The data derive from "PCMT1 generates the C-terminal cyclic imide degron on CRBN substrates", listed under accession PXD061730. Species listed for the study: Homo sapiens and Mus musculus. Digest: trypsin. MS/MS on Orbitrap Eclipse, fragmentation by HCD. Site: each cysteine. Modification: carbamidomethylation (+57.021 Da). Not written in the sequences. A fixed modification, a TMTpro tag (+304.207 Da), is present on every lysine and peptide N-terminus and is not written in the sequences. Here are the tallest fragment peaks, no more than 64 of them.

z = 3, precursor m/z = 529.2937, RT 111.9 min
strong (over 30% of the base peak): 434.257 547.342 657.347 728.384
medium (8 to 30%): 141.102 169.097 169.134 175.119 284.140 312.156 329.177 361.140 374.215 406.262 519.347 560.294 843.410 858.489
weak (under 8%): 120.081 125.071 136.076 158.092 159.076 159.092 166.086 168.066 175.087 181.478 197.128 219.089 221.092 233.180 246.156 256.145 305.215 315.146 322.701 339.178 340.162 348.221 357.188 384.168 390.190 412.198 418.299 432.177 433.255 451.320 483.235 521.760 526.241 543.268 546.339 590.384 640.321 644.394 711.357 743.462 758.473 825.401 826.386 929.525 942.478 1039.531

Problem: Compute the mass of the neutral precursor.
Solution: 1584.859 Da; that is (m/z − 1.00728) times 3.

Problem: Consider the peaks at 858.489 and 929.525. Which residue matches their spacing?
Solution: Gap: 71.036 | Match: alanine (A) | Residue mass: 71.037

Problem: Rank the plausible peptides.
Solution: EIPVDAPWQAR
Confidence in the match: 0.99

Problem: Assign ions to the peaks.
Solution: [(547.342, "b2+"), (434.257, "b1+"), (657.347, "y5+"), (728.384, "y6+"), (843.410, "y7+"), (560.294, "y4+"), (312.156, "int PVD"), (519.347, "a2+"), (141.102, "int AP-CO"), (169.134, "int PV-CO"), (329.177, "y5++"), (858.489, "b5+"), (406.262, "a1+"), (175.119, "y1+"), (374.215, "y3+"), (169.097, "int AP"), (284.140, "int PW"), (412.198, "int PWQ"), (256.145, "int PW-CO"), (640.321, "y5-NH3+"), (942.478, "y8+"), (305.215, "whole tag"), (159.092, "imm W"), (246.156, "y2+"), (357.188, "y3-NH3+"), (197.128, "int PV"), (315.146, "int WQ"), (483.235, "int APWQ"), (158.092, "y1-NH3+"), (711.357, "y6-NH3+"), (543.268, "y4-NH3+"), (743.462, "b4+"), (1039.531, "y9+"), (825.401, "y7-H2O+"), (826.386, "y7-NH3+"), (644.394, "b3+"), (929.525, "b6+")]

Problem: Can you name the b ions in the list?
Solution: b1, b2, b3, b4, b5 and b6.

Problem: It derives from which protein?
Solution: Amine oxidase [flavin-containing] A (Maoa, Q64133, Mus musculus), residues 137 to 147.

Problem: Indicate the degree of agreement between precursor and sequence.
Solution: The calculated m/z comes out at 529.2934, for an error of +0.5 ppm.